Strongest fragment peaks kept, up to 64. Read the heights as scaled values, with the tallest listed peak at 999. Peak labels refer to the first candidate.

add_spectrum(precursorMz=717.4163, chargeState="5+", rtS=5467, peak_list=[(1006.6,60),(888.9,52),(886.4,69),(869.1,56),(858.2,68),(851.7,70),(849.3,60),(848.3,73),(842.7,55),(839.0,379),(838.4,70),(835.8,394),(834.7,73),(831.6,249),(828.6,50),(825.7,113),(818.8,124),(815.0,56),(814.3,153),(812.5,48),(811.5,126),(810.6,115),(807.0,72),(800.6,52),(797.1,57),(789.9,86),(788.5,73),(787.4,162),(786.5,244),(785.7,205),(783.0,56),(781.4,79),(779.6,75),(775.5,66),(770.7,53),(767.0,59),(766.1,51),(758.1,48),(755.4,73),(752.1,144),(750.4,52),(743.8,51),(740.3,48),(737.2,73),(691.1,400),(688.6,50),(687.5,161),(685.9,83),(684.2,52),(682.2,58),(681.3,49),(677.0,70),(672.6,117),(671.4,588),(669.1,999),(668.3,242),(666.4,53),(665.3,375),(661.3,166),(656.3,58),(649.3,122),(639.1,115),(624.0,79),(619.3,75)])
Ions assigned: 752.1 y20^3+, 785.7 y21^3+
Candidate sequences:
1. DEPPKALEVLHTLVAQKLKKSIEEVSPQKSIK: fairly confident
Modifications: none | Theoretical neutral mass: 3582.0396 Da | Intensity explained: 4% | Organism: Schizosaccharomyces pombe | Neutral mass: 3582.045 Da | Order not fixed by the main ion series: D1-H11, L13-K32

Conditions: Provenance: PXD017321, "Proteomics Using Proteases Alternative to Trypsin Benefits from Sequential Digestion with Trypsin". Organism: Schizosaccharomyces pombe OY26. Recorded for this sample: strain: oy26; material: whole cell lysate; extract: in-gel digest with AspN. Proteolytic enzyme: Asp-N. Run on LTQ Orbitrap Elite, fragmented with CID. The fragment scans are low resolution (about ±0.5 m/z).